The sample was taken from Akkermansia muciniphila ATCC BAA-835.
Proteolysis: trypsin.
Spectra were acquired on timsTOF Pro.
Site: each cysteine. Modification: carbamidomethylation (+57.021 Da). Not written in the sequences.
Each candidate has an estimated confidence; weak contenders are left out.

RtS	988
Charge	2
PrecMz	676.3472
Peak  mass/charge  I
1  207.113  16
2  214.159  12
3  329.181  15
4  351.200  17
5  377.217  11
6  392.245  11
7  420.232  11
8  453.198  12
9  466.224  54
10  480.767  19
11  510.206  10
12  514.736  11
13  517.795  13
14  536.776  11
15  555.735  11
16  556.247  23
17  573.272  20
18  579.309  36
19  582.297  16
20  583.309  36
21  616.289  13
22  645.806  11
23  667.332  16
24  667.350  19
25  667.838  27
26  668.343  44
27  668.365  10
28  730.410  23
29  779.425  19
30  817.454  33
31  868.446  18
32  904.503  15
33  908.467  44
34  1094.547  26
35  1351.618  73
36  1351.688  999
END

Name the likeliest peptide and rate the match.
KEWETVLN(deam)GFK, probability 0.98

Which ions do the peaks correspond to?
y3 351.200 | y4 466.224 | b4 573.272 | y5 579.309 | precursor-H2O(2+) 667.332 | precursor-NH3(2+) 667.838 | precursor-NH3(2+) isotope 668.343 | y7 779.425 | b7-H2O 868.446 | y8 908.467 | y9 1094.547 | precursor 1351.688

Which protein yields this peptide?
ABC transporter permease (Amuc_0182, B2ULY2), residues 275 to 285.